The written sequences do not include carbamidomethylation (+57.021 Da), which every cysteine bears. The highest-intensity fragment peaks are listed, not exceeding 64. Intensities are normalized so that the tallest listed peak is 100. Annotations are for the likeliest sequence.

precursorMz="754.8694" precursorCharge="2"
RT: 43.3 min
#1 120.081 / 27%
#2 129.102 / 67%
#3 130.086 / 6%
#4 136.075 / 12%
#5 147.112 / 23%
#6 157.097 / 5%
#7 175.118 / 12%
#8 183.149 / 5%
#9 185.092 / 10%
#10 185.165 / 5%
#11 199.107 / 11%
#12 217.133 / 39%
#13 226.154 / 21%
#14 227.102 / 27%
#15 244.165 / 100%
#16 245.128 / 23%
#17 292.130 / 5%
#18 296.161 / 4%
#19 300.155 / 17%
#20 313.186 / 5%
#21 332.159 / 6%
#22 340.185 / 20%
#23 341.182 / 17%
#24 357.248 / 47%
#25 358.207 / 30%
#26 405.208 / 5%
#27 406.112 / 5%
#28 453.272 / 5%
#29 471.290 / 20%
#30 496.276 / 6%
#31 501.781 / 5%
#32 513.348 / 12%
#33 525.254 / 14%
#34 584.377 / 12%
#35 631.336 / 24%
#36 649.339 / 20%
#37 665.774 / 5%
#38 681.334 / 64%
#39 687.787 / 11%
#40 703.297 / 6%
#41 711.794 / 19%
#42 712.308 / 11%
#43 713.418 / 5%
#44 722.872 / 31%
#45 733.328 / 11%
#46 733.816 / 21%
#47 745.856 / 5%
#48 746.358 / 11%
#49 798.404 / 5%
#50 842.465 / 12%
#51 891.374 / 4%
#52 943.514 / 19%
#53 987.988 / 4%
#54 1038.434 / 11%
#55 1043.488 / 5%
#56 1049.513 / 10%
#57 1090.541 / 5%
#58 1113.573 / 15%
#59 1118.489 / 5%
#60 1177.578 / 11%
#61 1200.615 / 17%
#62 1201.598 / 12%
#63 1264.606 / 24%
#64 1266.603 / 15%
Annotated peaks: y1 at 147.112, y2 at 244.165, y3 at 358.207, y4 at 471.290, y5 at 584.377, y6 at 713.418, y7 at 842.465, y8 at 943.514, y9 at 1090.541, y10 at 1177.578, y11 at 1264.606, y12++ at 681.334, b2 at 245.128, b3 at 332.159, b9 at 1038.434, y1-H2O at 129.102, y1-NH3 at 130.086, y2-H2O at 226.154, y3-NH3 at 341.182, y10-CH4SO at 1113.573, y11-CH4SO at 1200.615, y12-CH4SO++ at 649.339, a2 at 217.133, precursor-CH4SO++ at 722.872, precursor-H2O++ at 745.856, precursor-NH3++ at 746.358, int PS-CO at 157.097, int PS at 185.092, immonium F at 120.081
Ranking:
#1 FPSSM[Oxidation]TEEILNPK - 99%
Mods: oxidation on M5; Monoisotopic mass: 1507.7228 Da; Error: +0.9 ppm; Explained intensity: 63%; Cleavages seen: 12 of 12; Protein: Ephexin-1 (NGEF, Q8N5V2); Neutral mass: 1507.724 Da

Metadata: The biological material was derived from Homo sapiens. Fragmentation mode: HCD.